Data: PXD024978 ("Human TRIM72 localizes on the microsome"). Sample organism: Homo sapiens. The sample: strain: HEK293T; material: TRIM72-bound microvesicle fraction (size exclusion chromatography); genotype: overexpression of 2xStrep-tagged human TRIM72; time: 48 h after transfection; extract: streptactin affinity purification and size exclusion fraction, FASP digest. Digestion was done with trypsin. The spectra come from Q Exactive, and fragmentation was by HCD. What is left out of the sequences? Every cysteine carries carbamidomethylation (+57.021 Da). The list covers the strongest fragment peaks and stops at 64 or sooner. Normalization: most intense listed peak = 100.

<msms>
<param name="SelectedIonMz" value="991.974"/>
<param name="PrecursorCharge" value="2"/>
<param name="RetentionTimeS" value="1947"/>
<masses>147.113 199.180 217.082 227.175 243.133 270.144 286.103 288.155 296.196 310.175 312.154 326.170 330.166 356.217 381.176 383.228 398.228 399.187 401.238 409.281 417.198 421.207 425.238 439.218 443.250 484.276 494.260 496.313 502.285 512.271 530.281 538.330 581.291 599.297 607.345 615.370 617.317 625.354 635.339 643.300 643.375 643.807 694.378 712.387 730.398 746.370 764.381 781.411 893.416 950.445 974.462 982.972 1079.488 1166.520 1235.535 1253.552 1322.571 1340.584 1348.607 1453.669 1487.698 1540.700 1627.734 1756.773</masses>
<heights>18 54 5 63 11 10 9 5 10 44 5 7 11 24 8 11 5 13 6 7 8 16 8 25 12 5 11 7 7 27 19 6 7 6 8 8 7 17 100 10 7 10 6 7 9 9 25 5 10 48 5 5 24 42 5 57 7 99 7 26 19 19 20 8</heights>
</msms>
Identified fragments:
- 147.113: y1+
- 199.180: a2+
- 217.082: int. ES
- 227.175: b2+
- 243.133: int. LE
- 270.144: int. SSL-H2O
- 288.155: int. SSL
- 310.175: y2+
- 312.154: int. LES-H2O
- 326.170: int. EPV
- 330.166: int. LES
- 356.217: b3+
- 417.198: int. LESS
- 421.207: y3-H2O+
- 425.238: b4-H2O+
- 439.218: y3+
- 443.250: b4+
- 502.285: a5+
- 512.271: b5-H2O+
- 530.281: b5+
- 625.354: b6-H2O+
- 635.339: y5+
- 712.387: b7-H2O+
- 730.398: b7+
- 746.370: y6-H2O+
- 764.381: y6+
- 893.416: y7+
- 950.445: y8+
- 982.972: precursor-H2O++
- 1079.488: y9+
- 1166.520: y10+
- 1235.535: y11-H2O+
- 1253.552: y11+
- 1322.571: y12-H2O+
- 1340.584: y12+
- 1348.607: b13+
- 1453.669: y13+
- 1540.700: y14+
- 1627.734: y15+
- 1756.773: y16+
Putative IDs:
  LLESSLSSSEGEEPVEYK: firm
Calculated monoisotopic mass: 1981.9368 Da | Matched intensity: 82% | Bonds covered: 15 of 17 | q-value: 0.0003 | Source protein: Integrin alpha-5 (ITGA5, P08648) | Residues: 120-137 | Organism: Homo sapiens